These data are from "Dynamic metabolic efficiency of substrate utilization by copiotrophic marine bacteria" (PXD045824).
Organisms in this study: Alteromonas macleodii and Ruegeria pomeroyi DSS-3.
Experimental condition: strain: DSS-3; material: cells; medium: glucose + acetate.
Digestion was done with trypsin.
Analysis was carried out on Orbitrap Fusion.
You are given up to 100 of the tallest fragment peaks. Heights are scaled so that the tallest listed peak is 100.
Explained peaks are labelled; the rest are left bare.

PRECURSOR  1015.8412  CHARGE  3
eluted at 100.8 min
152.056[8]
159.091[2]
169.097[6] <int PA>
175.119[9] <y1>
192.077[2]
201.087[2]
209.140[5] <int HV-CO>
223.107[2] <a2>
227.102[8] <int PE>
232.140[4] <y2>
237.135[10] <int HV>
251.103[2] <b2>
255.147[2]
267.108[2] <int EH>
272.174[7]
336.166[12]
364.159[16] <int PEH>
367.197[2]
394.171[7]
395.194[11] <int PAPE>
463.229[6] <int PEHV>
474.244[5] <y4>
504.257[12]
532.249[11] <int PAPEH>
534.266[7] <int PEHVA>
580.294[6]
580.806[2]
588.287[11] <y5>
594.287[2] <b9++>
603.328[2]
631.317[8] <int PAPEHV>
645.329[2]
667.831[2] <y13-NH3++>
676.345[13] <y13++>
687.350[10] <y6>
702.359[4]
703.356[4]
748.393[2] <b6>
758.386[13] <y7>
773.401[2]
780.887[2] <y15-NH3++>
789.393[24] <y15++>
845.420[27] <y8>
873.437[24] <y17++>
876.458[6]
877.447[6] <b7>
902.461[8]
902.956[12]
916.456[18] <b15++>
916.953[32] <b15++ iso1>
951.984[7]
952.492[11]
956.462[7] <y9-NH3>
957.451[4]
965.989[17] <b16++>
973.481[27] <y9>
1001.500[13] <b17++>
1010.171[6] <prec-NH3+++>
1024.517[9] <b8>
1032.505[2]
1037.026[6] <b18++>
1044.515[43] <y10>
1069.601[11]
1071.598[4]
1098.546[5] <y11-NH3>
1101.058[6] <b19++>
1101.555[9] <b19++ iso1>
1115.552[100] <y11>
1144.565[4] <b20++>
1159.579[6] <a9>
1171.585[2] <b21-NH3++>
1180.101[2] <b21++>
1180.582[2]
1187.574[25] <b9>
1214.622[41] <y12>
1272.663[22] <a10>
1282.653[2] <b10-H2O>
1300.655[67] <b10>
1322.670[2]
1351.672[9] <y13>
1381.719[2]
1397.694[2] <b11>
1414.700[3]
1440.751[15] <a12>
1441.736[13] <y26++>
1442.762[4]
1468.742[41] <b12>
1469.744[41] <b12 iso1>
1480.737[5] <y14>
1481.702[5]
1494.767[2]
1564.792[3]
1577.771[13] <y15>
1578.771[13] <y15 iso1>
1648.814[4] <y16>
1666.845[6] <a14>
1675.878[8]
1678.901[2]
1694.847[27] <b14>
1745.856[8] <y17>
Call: YSILDREFYIPAPEHVAAQSAVNNQGR [almost certain, 99%]
Elemental formula: C135H205N39O42
Calculated mass: 3044.5104 Da
Precursor mass error: -2.8 ppm
Explained intensity: 84%
Bonds covered: 22 of 26
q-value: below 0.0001
Stretches of unproven order: I3-R6, N24-Q25